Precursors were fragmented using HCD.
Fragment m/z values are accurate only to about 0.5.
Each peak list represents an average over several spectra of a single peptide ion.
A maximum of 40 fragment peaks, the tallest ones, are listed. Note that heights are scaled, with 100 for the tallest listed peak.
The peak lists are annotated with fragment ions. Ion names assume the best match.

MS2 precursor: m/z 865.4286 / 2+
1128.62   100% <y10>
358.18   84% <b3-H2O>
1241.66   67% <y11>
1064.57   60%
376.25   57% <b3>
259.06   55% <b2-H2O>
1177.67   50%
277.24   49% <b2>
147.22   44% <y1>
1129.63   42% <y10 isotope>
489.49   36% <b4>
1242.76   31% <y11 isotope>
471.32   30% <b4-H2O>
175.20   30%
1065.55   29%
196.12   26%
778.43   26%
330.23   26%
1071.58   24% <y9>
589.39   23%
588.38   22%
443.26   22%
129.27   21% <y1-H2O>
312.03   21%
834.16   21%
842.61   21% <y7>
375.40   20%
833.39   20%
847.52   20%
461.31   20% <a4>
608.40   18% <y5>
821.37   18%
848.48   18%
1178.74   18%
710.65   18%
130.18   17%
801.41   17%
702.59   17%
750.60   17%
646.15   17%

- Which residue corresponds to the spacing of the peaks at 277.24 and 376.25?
  The interval measures 99.01 and matches valine (V), residue mass 99.07.

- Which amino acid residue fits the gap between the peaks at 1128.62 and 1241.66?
  Delta = 113.04; match: leucine or isoleucine (L/I) (residue mass 113.08).

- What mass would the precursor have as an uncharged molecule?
  1728.843 Da, the result of (m/z minus 1.00728) times 2.

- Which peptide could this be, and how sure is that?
  EM(+15.99)VILGTQYAGEM(+15.99)KK
Reliability: 99%

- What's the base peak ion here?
  For m/z 1128.62, the assignment is y10: the last 10 residues (GTQYAGEMKK), charge 1+.